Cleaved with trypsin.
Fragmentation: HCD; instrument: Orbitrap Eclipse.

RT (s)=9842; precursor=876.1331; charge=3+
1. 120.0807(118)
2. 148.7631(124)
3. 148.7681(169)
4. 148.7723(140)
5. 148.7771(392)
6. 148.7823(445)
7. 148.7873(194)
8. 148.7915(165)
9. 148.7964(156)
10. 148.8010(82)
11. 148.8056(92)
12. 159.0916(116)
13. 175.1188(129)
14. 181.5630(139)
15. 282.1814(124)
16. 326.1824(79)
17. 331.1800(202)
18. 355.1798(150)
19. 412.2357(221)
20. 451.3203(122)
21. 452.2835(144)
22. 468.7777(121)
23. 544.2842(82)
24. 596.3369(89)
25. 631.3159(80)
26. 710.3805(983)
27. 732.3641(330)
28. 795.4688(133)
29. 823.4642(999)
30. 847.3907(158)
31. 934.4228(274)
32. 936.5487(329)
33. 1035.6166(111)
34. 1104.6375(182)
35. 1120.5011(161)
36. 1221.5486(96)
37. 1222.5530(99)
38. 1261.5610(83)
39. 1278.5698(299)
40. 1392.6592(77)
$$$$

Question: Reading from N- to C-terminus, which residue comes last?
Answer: Arginine (R).

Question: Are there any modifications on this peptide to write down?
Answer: Yes, the peptide carries a TMTpro tag on the N-terminus.

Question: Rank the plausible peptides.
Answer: [+304.2071]-FSGNLLVSLLGTWSDTSSGGPAR (prob. 99%)

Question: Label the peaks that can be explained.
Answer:
- 120.0807: imm. F
- 159.0916: imm. W
- 175.1188: y1+
- 326.1824: y3-NH3+
- 452.2835: b1+
- 544.2842: y6+
- 596.3369: b3+
- 631.3159: y7+
- 710.3805: b4+
- 732.3641: y8+
- 795.4688: a5+
- 823.4642: b5+
- 847.3907: y9+
- 934.4228: y10+
- 936.5487: b6+
- 1035.6166: b7+
- 1104.6375: b8-H2O+
- 1120.5011: y11+
- 1221.5486: y12+
- 1222.5530: y12+ M+1
- 1278.5698: y13+

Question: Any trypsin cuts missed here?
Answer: Zero.

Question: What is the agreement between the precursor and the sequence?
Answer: The m/z should be 876.1314 in theory, so the error is +2.0 ppm.